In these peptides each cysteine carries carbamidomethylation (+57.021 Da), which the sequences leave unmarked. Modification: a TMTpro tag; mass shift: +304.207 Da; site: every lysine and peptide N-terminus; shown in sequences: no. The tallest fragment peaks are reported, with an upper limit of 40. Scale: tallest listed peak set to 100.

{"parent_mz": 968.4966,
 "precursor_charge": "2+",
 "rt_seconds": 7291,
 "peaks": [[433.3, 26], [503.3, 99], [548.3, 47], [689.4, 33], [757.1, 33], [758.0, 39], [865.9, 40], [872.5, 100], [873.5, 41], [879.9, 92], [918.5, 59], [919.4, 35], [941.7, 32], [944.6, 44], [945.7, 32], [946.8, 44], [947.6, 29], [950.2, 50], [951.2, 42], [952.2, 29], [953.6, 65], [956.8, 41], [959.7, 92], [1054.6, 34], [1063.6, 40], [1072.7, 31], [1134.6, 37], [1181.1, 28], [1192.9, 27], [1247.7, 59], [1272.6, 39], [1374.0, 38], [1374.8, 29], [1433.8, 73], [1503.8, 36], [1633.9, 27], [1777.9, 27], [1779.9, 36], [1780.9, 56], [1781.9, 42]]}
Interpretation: QCASLQAAIADAEQR
Probability correct: 99%
Formula: C73[13C]7H135N23[15N]2O28S
Theoretical neutral mass: 1934.9805 Da
Explained intensity: 39%
Cleavages seen: 9 of 14
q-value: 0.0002
From protein: Keratin, type II cytoskeletal 6C (KRT6C, P48668)
Protein positions: 401-415
Taxon: Homo sapiens
Measured neutral mass: 1934.979 Da
Order taken from the database: C2-A3, S4-L5, A10-D11, A12-E13, Q14-R15
What each peak is: y4 at 503.3 | precursor-H2O 2+ at 959.7 | b11 at 1433.8 | b9 at 1247.7 | y9 at 944.6 | y8 at 873.5 | b7 at 1063.6 | y12 at 1272.6 | b8 at 1134.6 | y14 at 1503.8 | y6 at 689.4 | y9 isotope at 945.7 | y10 at 1072.7 | b13 at 1633.9 | b1 at 433.3

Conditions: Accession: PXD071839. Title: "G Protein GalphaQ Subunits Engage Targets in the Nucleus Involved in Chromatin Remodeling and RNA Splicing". The material is from Homo sapiens. Experimental condition: strain: HEK293A; material: cells; extract: streptavidin pulldown of biotinylated proteins; multiplexed conditions: Galphaq(Q209L)-TurboID, Galphaq(wild type)-TurboID, TurboID-CaaX control. Proteolysis was carried out with trypsin. MS instrument: Orbitrap Fusion | fragmentation: CID. Fragments were measured at unit resolution, so match them within 0.5 m/z.